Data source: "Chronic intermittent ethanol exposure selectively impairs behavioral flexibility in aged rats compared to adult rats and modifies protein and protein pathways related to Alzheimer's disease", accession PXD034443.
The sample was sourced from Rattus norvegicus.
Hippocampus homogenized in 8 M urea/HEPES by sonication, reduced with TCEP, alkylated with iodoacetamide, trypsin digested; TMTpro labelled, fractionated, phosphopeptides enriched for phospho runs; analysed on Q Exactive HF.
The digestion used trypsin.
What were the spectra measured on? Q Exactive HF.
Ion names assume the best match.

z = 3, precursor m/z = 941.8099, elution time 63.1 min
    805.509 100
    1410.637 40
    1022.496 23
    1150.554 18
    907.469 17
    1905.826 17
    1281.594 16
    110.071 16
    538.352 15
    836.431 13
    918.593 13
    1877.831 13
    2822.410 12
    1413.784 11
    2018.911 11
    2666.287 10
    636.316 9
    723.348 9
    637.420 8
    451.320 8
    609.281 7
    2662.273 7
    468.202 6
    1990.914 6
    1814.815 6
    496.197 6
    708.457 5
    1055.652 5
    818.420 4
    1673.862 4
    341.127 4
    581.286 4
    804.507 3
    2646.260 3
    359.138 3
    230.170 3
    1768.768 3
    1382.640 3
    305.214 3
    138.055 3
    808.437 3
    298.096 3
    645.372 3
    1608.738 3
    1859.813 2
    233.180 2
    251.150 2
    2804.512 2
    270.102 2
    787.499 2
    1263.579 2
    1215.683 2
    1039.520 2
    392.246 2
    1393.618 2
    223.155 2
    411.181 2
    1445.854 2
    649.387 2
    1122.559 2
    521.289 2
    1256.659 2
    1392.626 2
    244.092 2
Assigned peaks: 110.07 Imm-H, 223.16 HL-CO internal, 244.09 DQ internal, 251.15 HL internal, 270.10 C(+57.02)H-CO internal, 298.10 C(+57.02)H internal, 305.21 whole tag, 341.13 PTC(+57.02)-H2O internal, 359.14 PTC(+57.02) internal, 392.25 b1, 411.18 C(+57.02)HL internal, 451.32 y1, 496.20 PTC(+57.02)H internal, 521.29 b2, 538.35 y2, 609.28 PTC(+57.02)HL internal, 636.32 b3, 637.42 y3, 708.46 y4, 723.35 b4, 787.50 y5-H2O, 805.51 y5, 808.44 a5, 818.42 b5-H2O, 836.43 b5, 907.47 b6, 918.59 y6, 1022.50 b7, 1055.65 y7, 1122.56 a8, 1150.55 b8, 1215.68 y8, 1263.58 b9-H2O, 1281.59 b9, 1382.64 a10, 1392.63 b10-H2O, 1393.62 b10-NH3, 1410.64 b10, 1413.78 y10, 1608.74 b12, 1673.86 y12, 1768.77 b13, 1877.83 a14, 1905.83 b14, 1990.91 a15, 2018.91 b15
Potential peptides:
1. (+304.21)-SEDSLADQMEPTC(+57.02)HLPAVSK(+304.21) (prob. 99%)
PTMs: a TMTpro tag on the N-terminus, carbamidomethylation on C13 and a TMTpro tag on K20; Elemental formula: C107[13C]14H197N27[15N]4O41S2; Explained intensity: 86%; Measured neutral mass: 2822.408 Da; Stretches of unproven order: P11-T12